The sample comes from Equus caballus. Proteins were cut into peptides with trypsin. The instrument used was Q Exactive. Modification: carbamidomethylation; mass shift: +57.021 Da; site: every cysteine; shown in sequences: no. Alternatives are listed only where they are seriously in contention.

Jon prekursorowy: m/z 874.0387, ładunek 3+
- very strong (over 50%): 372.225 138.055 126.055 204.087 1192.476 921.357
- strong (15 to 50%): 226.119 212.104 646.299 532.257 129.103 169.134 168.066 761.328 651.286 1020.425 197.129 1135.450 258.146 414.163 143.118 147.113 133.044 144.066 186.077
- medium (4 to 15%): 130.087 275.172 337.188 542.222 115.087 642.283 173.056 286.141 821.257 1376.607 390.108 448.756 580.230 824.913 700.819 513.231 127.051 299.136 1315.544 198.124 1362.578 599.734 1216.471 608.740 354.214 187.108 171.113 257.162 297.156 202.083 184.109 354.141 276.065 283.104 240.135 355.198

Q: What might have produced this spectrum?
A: VPNSDQKDSDGDGIGDVCDNCPQK - 0.99

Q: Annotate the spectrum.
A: [(129.10, "y1-H2O"), (130.09, "y1-NH3"), (133.04, "imm. C(cam)"), (143.12, "internal GI-CO"), (147.11, "y1"), (169.13, "a2"), (171.11, "internal GI"), (173.06, "internal DG"), (184.11, "internal PN-CO"), (197.13, "b2"), (198.12, "internal PQ-CO"), (202.08, "internal NS"), (212.10, "internal PN"), (226.12, "internal PQ"), (257.16, "y2-H2O"), (258.15, "y2-NH3"), (275.17, "y2"), (276.07, "internal CD"), (286.14, "internal DGI"), (299.14, "internal PNS"), (354.21, "y3-H2O"), (355.20, "y3-NH3"), (372.23, "y3"), (390.11, "internal CDN"), (414.16, "internal PNSD"), (513.23, "b5"), (532.26, "y4"), (542.22, "internal PNSDQ"), (646.30, "y5"), (761.33, "y6"), (921.36, "y7"), (1020.43, "y8"), (1135.45, "y9"), (1192.48, "y10"), (1315.54, "b13"), (1362.58, "y12")]

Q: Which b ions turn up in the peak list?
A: b2, b5 and b13.

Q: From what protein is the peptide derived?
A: Cartilage oligomeric matrix protein (COMP, F6U3D3), residues 394 to 417.

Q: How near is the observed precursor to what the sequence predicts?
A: Compared with the calculated m/z (874.0344), the error amounts to +4.9 ppm.